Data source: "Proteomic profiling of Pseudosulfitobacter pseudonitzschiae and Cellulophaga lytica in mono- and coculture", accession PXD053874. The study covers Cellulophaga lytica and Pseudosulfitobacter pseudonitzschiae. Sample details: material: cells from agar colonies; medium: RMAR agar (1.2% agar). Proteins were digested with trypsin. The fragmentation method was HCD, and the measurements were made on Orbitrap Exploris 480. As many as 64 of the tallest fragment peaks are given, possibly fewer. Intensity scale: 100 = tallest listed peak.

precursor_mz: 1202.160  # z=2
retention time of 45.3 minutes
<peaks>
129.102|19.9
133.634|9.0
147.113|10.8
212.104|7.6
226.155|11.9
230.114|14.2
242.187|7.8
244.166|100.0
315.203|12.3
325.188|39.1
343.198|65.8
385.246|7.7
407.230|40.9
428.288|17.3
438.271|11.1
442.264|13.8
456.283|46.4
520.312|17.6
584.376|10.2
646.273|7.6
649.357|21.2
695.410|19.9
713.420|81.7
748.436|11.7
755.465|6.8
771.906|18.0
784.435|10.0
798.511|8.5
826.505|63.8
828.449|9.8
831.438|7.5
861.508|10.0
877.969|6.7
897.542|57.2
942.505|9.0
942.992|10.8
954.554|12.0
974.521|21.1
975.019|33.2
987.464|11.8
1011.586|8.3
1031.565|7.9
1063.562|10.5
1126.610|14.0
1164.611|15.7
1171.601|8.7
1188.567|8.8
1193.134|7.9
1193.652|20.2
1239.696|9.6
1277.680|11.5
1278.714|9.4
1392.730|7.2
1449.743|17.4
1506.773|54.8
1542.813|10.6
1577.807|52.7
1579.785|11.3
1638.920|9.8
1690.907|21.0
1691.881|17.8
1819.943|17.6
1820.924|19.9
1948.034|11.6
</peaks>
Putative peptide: AASLIKEIAGGDITSDIVELYPK
Est. probability: 0.99
Intensity explained: 85%
Bond coverage: 19 of 22
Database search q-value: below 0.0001
Source protein: Phenylalanine--tRNA ligase beta subunit (pheT, F0R9Z1)
Precursor neutral mass: 2402.305 Da
Stretches of unproven order: A1-S3, S15-D16
Annotated peaks:
  129.10 y1-H2O
  147.11 y1
  212.10 b3-H2O
  226.16 y2-H2O
  230.11 b3
  242.19 internal IK
  244.17 y2
  315.20 a4
  325.19 b4-H2O
  343.20 b4
  385.25 internal ASLI
  407.23 y3
  428.29 a5
  438.27 b5-H2O
  442.26 internal KEIA
  456.28 b5
  520.31 y4
  584.38 b6
  649.36 y5
  695.41 b7-H2O
  713.42 b7
  771.91 b16^2+
  798.51 a8
  826.51 b8
  828.45 b17^2+
  861.51 y7
  897.54 b9
  942.51 b19^2+
  954.55 b10
  974.52 y18^2+
  975.02 y18^2+ isotope
  1011.59 b11
  1063.56 y9
  1126.61 b12
  1164.61 y10
  1193.65 prec-NH3^2+
  1239.70 b13
  1392.73 y12
  1449.74 y13
  1506.77 y14
  1542.81 b16
  1577.81 y15
  1690.91 y16
  1819.94 y17
  1948.03 y18